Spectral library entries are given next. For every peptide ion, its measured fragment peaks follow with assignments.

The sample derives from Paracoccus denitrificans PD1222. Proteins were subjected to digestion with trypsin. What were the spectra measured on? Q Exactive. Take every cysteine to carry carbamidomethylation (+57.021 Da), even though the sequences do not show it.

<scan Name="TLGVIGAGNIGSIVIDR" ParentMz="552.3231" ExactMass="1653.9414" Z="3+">
<productMz>120.081 127.051 129.066 129.103 130.066 130.086 131.082 136.076 143.118 147.113 154.159 159.078 159.092 171.114 173.128 175.119 183.114 185.165 187.144 197.129 199.181 200.139 201.123 212.104 213.160 215.139 227.110 229.119 233.165 240.133 254.147 255.110 258.145 267.244 272.160 290.145 300.131 343.234 353.219 363.190 366.623 368.194 371.230 380.139 393.224 398.150 403.230 421.183 476.270 502.300 615.386 702.418 717.409 741.426 759.443 760.433 783.428 809.374</productMz>
<i>0.661 0.051 0.053 0.211 0.167 0.061 0.076 0.091 0.258 0.091 0.088 0.139 0.326 0.100 0.200 0.510 0.058 0.050 1.000 0.055 0.068 0.050 0.215 0.091 0.079 0.439 0.054 0.077 0.220 0.060 0.054 0.051 0.069 0.177 0.338 0.055 0.053 0.064 0.061 0.146 0.082 0.096 0.184 0.102 0.056 0.722 0.370 0.072 0.100 0.643 0.179 0.302 0.052 0.182 0.898 0.353 0.074 0.061</i>
<assignment>"" "" "internal GA" "" "" "" "" "" "internal LG-CO" "" "" "" "" "internal LG" "internal SI-CO" "y1" "internal SI-H2O" "internal VI-CO" "a2" "b2-H2O" "" "" "internal SI" "" "internal VI" "b2" "" "internal ID" "" "internal IGS-H2O" "b3-H2O" "" "internal IGS" "" "b3" "y2" "internal GAGN" "a4" "b4-H2O" "" "" "" "b4" "" "" "" "y3" "" "" "y4" "y5" "y6" "" "y7-H2O" "y7" "" "b9" ""</assignment>
</scan>
Assignment confidence: firm, 99%

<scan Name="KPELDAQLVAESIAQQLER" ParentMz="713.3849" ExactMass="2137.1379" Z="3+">
<productMz>157.134 169.134 171.113 173.092 173.129 175.087 175.119 183.078 183.113 185.129 185.165 197.129 199.071 199.180 200.103 200.140 201.071 201.087 201.124 212.103 213.160 214.119 217.082 219.080 227.102 227.176 227.203 242.152 257.125 270.109 270.182 288.120 298.213 300.154 304.162 306.161 312.152 312.183 314.154 314.208 332.165 360.154 383.195 391.706 400.222 417.248 430.244 448.249 497.783 528.289 529.310 542.290 545.307 583.309 586.330 619.341 654.332 655.364 673.364 727.382 742.407 744.400 748.404 761.403 765.383 782.405 787.472 788.347 798.885 848.427 855.492 857.490 864.941 866.471 870.455 875.994 895.491 916.507 926.523 927.509 944.520 964.493 964.994 994.562 1041.552 1065.612 1069.581 1071.593 1073.559 1085.492 1095.615 1126.584 1127.580 1128.583 1144.599 1184.605 1237.666 1243.677 1263.644 1264.672</productMz>
<i>0.047 0.099 0.254 0.035 0.191 0.031 0.406 0.041 0.029 0.183 0.276 0.062 0.033 0.057 0.046 0.033 0.029 0.138 0.169 0.031 0.115 0.041 0.035 0.122 0.055 0.043 0.034 0.039 0.034 0.151 0.062 0.055 0.093 0.048 0.152 0.044 0.036 0.038 0.235 0.030 0.095 0.044 0.031 0.117 0.032 0.172 0.046 0.154 0.060 0.034 0.053 0.052 0.180 0.060 0.038 0.132 0.046 0.055 0.318 0.033 0.193 1.000 0.041 0.042 0.041 0.463 0.043 0.034 0.061 0.056 0.059 0.213 0.034 0.036 0.061 0.035 0.553 0.090 0.125 0.052 0.341 0.047 0.103 0.230 0.159 0.039 0.048 0.043 0.321 0.044 0.190 0.036 0.036 0.053 0.335 0.038 0.189 0.042 0.096 0.050</i>
<assignment>"internal IA-CO" "" "internal VA" "internal AE-CO" "internal SI-CO" "" "y1" "internal AE-H2O" "internal SI-H2O" "internal IA" "internal LV-CO" "" "internal ES-H2O" "" "internal AQ" "" "" "internal AE" "internal SI" "" "internal LV" "" "internal ES" "" "internal PE" "" "" "internal QL" "internal QQ" "internal AES-H2O" "" "internal AES" "" "internal LDA" "y2" "" "" "" "" "" "" "" "b7-NH3++" "b7++" "y3-NH3" "y3" "" "b8++" "b9++" "" "" "" "y4" "b5" "" "" "" "" "y5" "y6-NH3" "" "y6" "" "" "b7-NH3" "b7" "" "" "" "" "" "y7" "" "" "" "" "b8" "" "" "" "y8" "" "" "b9" "" "" "p++" "" "y9" "" "" "y10-H2O" "y10-NH3" "" "y10" "" "" "y11" "b12-H2O" ""</assignment>
</scan>
Assignment confidence: firm, 99%